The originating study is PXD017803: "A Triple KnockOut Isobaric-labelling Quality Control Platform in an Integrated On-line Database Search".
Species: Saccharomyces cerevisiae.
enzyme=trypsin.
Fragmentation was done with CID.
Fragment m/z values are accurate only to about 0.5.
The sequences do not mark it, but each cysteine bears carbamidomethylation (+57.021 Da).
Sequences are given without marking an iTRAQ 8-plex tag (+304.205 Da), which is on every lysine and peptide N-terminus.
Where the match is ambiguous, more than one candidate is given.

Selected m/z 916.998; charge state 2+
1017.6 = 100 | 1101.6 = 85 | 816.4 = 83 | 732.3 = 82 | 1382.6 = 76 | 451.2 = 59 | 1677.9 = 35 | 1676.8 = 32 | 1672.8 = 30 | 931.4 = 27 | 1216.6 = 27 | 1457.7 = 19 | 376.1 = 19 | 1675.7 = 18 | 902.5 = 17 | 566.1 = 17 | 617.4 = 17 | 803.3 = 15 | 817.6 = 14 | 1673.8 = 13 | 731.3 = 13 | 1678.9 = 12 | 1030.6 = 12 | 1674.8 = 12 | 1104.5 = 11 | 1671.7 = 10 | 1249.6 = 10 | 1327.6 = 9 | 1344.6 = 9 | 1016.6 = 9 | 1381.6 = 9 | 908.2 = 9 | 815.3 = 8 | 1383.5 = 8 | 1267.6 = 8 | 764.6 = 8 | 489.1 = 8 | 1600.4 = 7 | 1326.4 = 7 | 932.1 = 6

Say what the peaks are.
451.2 → y1 +K
566.1 → y2 +D
816.4 → y4 +SY
931.4 → y5 +D
1030.6 → y6 +V
1101.6 → y7 +A
1216.6 → y8 +D
1344.6 → y9 +Q
1457.7 → y10 +L
376.1 → b1 +A
489.1 → b2 +L
617.4 → b3 +Q
732.3 → b4 +D
803.3 → b5 +A
902.5 → b6 +V
1017.6 → b7 +D
1104.5 → b8 +S
1267.6 → b9 +Y
1382.6 → b10 +D
1326.4 → y9-H2O
1327.6 → y9-NH3
1249.6 → b9-H2O
908.2 → parent-H2O^2
817.6 → y4+i
1383.5 → b10+i

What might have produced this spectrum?
ALQDAVDSYDK
Confidence in the match: 99%

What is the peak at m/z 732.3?
The m/z 732.3 peak is b4, meaning the first 4 residues (ALQD), charge 1+.